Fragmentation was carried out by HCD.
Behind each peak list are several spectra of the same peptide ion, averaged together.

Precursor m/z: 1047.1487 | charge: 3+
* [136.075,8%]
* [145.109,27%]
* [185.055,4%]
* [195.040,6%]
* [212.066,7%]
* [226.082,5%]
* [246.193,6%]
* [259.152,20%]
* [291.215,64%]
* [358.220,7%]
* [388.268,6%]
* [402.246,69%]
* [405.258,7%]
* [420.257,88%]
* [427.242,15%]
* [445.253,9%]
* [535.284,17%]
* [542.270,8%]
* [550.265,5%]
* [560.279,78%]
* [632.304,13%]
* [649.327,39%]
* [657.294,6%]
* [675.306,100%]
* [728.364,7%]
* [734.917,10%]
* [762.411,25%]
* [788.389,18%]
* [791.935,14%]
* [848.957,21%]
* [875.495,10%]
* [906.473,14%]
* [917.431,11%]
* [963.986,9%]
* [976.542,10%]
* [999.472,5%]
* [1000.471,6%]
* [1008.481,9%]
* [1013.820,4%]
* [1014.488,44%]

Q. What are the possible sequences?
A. [+144.1021]-NVSDDIET[+79.9663]DDDNNK[+144.1021]GYTIINDEK[+144.1021], 99%

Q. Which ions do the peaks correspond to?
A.
136.075	imm. Y
145.109	cleaved tag
259.152	b1
291.215	y1
358.220	b2
402.246	y2-H2O
420.257	y2
427.242	b3-H2O
445.253	b3
535.284	y3
542.270	b4-H2O
560.279	b4
632.304	y4-NH3
649.327	y4
657.294	b5-H2O
675.306	b5
734.917	y10++
762.411	y5
788.389	b6
791.935	y11++
848.957	y12++
875.495	y6
906.473	y13++
917.431	b7
963.986	y14++
976.542	y7
1000.471	b8-H3PO4
1014.488	parent-H3PO4+++

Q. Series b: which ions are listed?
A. b1, b2, b3, b4, b5, b6 and b7.

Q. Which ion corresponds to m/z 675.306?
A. Peak m/z 675.306 -> b5: the first 5 residues (NVSDD), charge 1+.

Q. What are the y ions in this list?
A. y1, y2, y3, y4, y5, y6, y7, y10, y11, y12, y13 and y14.